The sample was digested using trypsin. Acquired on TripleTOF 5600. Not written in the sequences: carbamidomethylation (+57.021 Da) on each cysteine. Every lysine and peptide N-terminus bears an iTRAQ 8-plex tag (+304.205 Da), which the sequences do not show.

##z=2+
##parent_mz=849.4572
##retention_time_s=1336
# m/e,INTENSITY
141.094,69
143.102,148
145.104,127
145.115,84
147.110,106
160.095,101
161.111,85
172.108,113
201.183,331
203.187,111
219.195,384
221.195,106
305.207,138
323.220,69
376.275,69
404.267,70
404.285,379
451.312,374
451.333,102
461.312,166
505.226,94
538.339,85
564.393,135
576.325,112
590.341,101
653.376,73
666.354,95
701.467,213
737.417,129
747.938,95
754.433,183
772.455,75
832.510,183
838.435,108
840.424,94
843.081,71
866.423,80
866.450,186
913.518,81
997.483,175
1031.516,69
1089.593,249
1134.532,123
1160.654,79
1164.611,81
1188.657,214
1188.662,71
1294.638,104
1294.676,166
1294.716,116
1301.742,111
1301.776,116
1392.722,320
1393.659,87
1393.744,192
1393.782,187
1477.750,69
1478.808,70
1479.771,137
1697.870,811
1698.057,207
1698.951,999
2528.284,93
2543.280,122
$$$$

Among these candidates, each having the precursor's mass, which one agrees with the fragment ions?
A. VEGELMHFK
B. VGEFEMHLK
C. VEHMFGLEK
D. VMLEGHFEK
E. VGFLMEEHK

B

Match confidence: 99%
Labelled peaks: 404.29 (b1); 451.31 (y1); 701.47 (y3); 866.45 (b5); 832.51 (y4); 997.48 (b6); 461.31 (b2); 1294.68 (y8); 305.21 (tag ion); 564.39 (y2); 737.42 (b4); 1134.53 (b7); 590.34 (b3); 376.28 (a1)